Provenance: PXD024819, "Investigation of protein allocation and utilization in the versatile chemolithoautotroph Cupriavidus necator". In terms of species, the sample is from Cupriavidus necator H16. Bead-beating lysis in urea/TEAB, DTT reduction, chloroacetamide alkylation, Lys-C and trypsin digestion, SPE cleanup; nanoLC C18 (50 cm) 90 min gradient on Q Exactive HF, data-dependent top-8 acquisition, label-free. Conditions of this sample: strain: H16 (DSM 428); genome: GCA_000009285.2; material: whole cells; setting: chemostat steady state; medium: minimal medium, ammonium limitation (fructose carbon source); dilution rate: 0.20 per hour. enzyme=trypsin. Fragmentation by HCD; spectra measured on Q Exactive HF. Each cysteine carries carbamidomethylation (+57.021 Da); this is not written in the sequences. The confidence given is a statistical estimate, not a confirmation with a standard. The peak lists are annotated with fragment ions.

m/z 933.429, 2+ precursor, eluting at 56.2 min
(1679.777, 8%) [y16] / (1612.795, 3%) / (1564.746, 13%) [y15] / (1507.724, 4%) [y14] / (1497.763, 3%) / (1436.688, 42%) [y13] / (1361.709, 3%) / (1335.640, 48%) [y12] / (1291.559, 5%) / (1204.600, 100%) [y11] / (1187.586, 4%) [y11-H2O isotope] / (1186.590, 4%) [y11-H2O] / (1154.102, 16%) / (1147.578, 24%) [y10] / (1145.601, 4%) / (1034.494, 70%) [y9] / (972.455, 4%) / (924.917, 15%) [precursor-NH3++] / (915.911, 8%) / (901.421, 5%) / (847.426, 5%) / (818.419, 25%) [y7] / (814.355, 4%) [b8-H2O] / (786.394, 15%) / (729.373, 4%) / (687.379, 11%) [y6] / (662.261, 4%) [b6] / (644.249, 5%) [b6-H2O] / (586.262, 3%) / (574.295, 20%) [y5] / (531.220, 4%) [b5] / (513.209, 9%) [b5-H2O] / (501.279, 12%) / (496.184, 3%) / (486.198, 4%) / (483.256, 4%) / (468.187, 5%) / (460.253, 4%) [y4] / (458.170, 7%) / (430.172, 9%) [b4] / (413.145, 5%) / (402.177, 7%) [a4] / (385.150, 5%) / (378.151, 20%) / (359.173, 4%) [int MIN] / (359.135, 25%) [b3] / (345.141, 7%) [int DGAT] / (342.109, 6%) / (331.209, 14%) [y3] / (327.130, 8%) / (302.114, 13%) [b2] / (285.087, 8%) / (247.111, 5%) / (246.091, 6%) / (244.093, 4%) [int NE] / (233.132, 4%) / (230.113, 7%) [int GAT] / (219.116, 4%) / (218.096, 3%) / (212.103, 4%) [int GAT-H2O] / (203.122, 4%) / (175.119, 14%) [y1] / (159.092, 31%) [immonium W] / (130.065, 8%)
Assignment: WDGATMGLTDMINEGVR
Assignment confidence: 0.99
Mods: none | Theoretical neutral mass: 1864.8448 Da | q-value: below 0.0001 | Source protein: Fumarate hydratase class I (fumA, Q0K8Q6) | Species: Cupriavidus necator | Residues whose order the peaks leave open: T9-D10, G15-V16